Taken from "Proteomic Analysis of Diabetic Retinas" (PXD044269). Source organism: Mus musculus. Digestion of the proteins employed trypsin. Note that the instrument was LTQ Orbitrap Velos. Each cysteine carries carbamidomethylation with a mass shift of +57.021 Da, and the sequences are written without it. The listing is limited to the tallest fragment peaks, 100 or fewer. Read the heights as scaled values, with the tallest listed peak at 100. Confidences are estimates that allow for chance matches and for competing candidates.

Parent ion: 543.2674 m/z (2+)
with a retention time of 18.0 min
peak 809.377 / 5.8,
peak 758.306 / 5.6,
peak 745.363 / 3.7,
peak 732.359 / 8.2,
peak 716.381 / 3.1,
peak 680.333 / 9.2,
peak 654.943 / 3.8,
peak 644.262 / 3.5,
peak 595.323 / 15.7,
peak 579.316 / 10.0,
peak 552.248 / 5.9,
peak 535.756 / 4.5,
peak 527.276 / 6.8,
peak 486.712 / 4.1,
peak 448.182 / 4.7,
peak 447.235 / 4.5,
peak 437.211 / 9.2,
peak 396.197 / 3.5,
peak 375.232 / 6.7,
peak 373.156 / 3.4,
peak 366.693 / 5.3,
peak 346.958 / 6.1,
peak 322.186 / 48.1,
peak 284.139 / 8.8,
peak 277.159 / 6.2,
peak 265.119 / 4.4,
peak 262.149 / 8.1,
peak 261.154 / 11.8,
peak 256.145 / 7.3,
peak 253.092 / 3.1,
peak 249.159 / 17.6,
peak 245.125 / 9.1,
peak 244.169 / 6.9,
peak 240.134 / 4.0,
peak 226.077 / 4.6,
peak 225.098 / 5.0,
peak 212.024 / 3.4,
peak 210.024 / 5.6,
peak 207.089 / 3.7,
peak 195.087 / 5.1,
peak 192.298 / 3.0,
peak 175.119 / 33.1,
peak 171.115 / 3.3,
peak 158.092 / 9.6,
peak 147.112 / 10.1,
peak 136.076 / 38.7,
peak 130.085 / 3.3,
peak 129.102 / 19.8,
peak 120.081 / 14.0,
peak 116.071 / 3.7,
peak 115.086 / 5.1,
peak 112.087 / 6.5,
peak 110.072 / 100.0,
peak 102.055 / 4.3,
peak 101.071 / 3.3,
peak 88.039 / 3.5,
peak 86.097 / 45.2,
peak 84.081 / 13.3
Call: IYEKDDFR
Confidence: confident, 99%
Elemental formula: C49H72N12O16; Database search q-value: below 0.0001; Observed mass: 1084.520 Da; Residues the ladder does not order: I1-Y2
Interpreted peaks: 175.12 (y1+) | 322.19 (y2+) | 437.21 (y3+) | 552.25 (y4+) | 680.33 (y5+) | 809.38 (y6+) | 277.16 (b2+) | 158.09 (y1-NH3+) | 249.16 (a2+) | 84.08 (Imm-K-NH3) | 86.10 (Imm-L/I) | 88.04 (Imm-D) | 102.06 (Imm-E) | 112.09 (Imm-R-NH3) | 120.08 (Imm-F) | 136.08 (Imm-Y)